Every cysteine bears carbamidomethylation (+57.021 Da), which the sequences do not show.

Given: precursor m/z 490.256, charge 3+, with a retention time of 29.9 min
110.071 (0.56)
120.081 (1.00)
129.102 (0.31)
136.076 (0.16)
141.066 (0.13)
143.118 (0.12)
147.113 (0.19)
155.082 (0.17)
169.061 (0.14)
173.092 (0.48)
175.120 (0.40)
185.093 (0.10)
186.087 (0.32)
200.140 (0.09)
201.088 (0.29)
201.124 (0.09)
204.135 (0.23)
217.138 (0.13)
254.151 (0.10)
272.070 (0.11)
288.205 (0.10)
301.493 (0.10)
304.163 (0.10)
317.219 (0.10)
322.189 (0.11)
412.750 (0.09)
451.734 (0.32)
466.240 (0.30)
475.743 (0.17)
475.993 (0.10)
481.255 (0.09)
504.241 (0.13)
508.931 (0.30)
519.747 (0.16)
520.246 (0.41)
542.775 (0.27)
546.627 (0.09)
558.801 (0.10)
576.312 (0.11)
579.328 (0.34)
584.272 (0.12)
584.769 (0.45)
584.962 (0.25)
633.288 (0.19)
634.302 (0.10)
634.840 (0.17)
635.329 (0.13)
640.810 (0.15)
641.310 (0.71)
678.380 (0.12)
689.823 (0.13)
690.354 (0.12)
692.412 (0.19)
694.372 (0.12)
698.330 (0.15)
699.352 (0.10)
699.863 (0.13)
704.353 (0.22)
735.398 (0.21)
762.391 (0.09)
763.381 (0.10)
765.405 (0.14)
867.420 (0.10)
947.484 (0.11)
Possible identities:
1) AEALHEELMQIGK	confident
Modifications: none
Theoretical neutral mass: 1467.7392 Da
Share of listed intensity explained: 25%
Measured neutral mass: 1467.746 Da
Residues whose order the peaks leave open: A3-L4, E6-L8, M9-Q10
Fragment annotation: imm(H) (110.071); a2 (173.092); y1-H2O (129.102); b2 (201.088); y9++ (542.775); y2 (204.135); y1 (147.113); y11++ (634.840); y12-H2O++ (690.354); y5 (576.312); y8 (947.484); int. ALH (322.189); y12++ (699.352); y3 (317.219)

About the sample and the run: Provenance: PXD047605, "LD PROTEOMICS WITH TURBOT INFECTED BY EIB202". Species sampled: Scophthalmus maximus. Sample details: material: liver lipid droplets; time: 48 hours post-injection; treatment: PBS injection (control). Proteins were proteolysed with trypsin. MS2 spectra: HCD, acquired on Q Exactive HF.